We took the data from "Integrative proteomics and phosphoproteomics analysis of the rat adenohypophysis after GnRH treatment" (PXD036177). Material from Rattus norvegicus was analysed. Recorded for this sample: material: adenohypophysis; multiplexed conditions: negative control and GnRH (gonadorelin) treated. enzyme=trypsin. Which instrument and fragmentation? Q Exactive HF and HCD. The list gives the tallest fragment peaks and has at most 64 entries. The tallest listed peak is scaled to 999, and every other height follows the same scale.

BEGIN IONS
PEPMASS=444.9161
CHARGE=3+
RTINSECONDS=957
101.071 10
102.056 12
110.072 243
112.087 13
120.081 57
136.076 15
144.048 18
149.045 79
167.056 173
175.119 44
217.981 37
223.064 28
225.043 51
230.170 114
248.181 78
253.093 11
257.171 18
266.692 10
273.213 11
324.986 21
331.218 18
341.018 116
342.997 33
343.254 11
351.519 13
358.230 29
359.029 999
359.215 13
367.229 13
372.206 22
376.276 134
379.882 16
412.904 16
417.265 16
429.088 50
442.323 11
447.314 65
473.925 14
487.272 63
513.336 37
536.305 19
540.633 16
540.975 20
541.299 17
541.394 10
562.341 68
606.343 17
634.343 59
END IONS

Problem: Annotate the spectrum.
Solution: y1 at 376.276, y2 at 447.314, y3 at 562.341, b1 at 358.230, b2 at 487.272, b3 at 634.343, a3 at 606.343, Imm-Q at 101.071, Imm-E at 102.056, Imm-H at 110.072, Imm-F at 120.081, cleaved tag at 230.170

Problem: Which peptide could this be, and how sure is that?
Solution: {"(tmt)-QEFHDAK(tmt)": "99%"}

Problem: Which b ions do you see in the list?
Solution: b1, b2 and b3.

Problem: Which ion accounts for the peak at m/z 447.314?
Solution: For m/z 447.314, the assignment is y2: the last 2 residues (AK), charge 1+.

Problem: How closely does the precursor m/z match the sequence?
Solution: Error +1.9 ppm vs. calculated m/z 444.9153.

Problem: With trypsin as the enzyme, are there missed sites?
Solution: There are none.